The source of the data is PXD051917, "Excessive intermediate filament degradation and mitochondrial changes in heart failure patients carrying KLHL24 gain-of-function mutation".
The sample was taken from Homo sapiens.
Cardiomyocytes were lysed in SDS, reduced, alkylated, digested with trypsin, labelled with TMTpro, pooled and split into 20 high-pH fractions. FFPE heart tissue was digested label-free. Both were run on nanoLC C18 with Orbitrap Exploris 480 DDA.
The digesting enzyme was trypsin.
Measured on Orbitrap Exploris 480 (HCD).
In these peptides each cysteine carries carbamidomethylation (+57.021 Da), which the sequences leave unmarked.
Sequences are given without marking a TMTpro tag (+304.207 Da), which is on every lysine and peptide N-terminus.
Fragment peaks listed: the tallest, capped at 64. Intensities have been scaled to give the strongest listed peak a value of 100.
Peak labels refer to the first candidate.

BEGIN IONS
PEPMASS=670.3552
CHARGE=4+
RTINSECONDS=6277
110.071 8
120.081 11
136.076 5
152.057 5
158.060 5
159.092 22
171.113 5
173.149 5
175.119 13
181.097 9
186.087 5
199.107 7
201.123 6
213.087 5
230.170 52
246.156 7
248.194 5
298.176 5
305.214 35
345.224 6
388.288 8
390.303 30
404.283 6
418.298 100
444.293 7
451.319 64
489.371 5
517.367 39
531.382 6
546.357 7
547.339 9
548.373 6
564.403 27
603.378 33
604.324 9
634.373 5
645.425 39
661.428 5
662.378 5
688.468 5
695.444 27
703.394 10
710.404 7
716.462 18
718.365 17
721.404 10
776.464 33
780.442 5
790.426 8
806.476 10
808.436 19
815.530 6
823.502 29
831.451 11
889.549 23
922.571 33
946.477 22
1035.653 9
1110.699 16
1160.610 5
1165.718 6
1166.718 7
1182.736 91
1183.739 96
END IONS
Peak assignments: {"y1 +R": 175.119, "y2 +A": 246.156, "y3 +V": 345.224, "y4 +V": 444.293, "y5 +C": 604.324, "y6 +N": 718.365, "y7 +L": 831.451, "y8 +D": 946.477, "y10 +TL": 1160.610, "b1 +I": 418.298, "b2 +E": 547.339, "b3 +S": 634.373, "b4 +S": 721.404, "b5 +S": 808.436, "b4-H2O": 703.394, "b5-H2O": 790.426, "a1": 390.303, "a5": 780.442, "internal PTV": 298.176, "intact tag": 305.214}
First choice: IESSSPTVVEGQTLDLNCVVAR (very strong, 99%)
PTMs: only the fixed ones
Elemental formula: C107[13C]7H193N29[15N]2O40S
Intensity explained: 29%
Bonds covered: 14 of 21
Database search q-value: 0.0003
Residues whose order the peaks leave open: P6-Q12, T13-L14